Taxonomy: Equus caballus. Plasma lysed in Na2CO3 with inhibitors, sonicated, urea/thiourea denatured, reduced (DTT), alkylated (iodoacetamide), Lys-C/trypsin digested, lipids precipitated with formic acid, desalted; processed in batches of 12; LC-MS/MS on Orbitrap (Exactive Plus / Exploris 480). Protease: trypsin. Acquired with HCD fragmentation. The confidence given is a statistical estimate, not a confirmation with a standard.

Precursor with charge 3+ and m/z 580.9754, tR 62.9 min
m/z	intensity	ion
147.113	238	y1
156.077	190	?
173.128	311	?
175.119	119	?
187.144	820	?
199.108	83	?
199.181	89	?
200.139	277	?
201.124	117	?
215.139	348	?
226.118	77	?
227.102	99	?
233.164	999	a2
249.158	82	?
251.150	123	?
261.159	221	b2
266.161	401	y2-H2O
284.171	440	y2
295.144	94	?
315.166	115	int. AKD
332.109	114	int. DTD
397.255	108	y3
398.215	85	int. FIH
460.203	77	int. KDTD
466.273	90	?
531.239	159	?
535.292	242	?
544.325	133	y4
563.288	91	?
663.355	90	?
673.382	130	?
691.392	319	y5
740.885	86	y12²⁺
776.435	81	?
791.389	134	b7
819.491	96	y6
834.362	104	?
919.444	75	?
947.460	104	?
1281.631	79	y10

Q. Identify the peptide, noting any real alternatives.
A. FIAKDTDMKFFIHK
Confidence in the match: confident

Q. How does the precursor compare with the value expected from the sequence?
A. Error -1.5 ppm vs. calculated m/z 580.9762.